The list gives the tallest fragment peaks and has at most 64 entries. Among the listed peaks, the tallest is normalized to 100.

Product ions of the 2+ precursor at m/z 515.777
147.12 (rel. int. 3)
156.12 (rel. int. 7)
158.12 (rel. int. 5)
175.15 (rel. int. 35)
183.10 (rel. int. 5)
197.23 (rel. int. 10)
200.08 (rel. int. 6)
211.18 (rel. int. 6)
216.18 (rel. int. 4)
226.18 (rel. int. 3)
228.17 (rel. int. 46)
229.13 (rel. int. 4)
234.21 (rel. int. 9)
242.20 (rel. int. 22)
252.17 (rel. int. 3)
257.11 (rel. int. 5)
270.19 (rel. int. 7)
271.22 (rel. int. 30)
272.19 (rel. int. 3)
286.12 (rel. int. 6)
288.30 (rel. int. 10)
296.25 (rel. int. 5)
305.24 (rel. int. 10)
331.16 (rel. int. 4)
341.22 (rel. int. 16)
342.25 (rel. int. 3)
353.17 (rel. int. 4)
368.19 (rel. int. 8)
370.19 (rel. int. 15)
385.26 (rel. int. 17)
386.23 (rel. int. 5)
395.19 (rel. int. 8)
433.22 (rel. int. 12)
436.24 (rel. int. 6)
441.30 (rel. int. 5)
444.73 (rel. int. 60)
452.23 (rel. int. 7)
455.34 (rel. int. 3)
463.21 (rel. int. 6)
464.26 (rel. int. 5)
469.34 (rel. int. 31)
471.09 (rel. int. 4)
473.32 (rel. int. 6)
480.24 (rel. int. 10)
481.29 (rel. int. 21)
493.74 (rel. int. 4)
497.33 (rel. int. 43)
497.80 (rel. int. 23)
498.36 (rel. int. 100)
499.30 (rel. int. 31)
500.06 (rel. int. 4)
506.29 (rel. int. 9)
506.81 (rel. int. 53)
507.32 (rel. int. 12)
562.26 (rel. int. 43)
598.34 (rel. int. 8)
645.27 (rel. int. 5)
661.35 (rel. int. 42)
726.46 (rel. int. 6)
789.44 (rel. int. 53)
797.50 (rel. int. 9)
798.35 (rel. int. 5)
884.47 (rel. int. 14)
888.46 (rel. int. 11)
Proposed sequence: AAVQVEQASK 0.99
PTMs: none
Calculated monoisotopic mass: 1029.5455 Da
Matched intensity: 46%
Bonds covered: 9 of 9
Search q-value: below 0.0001
Protein match: Endothelin-converting enzyme 1 (AB1Y20_018229, A0AB34JNN3)
Protein positions: 555-564
Residues the ladder does not order: none
What each peak is: 147.12 [y1]; 216.18 [y2-H2O]; 234.21 [y2]; 242.20 [b3]; 305.24 [y3]; 331.16 [y6^2]; 353.17 [b4-NH3]; 370.19 [b4]; 395.19 [y7^2]; 433.22 [y4]; 441.30 [a5]; 444.73 [y8^2]; 452.23 [b5-NH3]; 469.34 [b5]; 480.24 [y9^2]; 506.81 [precursor-H2O^2]; 562.26 [y5]; 598.34 [b6]; 661.35 [y6]; 726.46 [b7]; 789.44 [y7]; 797.50 [b8]; 798.35 [b8 M+1]; 884.47 [b9]; 888.46 [y8]

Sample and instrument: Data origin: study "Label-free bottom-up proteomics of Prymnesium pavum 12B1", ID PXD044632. Organism(s): Prymnesium parvum. The sample: strain: 12B1; material: lyophilized cell pellet; extract: tryptic peptides (urea/SDS lysate). The proteins had been digested by trypsin. MS/MS on Orbitrap Fusion, fragmentation by CID. Fragment tolerance: 0.5 m/z.